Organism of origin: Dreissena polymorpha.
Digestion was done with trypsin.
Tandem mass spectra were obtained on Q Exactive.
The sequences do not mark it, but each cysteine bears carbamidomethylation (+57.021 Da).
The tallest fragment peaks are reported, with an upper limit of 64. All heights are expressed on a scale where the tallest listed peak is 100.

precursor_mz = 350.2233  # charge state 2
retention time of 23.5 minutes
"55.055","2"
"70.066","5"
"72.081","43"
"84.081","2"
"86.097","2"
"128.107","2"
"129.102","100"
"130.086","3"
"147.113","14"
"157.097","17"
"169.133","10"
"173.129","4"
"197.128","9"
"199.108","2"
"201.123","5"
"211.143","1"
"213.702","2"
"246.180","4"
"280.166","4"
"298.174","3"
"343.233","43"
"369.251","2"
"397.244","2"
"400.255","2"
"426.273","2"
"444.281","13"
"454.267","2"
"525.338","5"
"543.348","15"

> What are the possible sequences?
GVVTPVK (confidence 99%)

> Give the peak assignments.
immonium P = 70.066; immonium V = 72.081; immonium K-NH3 = 84.081; a2+ = 129.102; y1-NH3+ = 130.086; y1+ = 147.113; b2+ = 157.097; internal PV-CO = 169.133; internal VT-CO = 173.129; internal PV = 197.128; internal TP = 199.108; internal VT = 201.123; y2+ = 246.180; internal VTP-H2O = 280.166; internal VTP = 298.174; y3+ = 343.233; internal VVTP = 397.244; y4-H2O+ = 426.273; y4+ = 444.281; b5+ = 454.267; y5-H2O+ = 525.338; y5+ = 543.348

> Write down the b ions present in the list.
b2 and b5.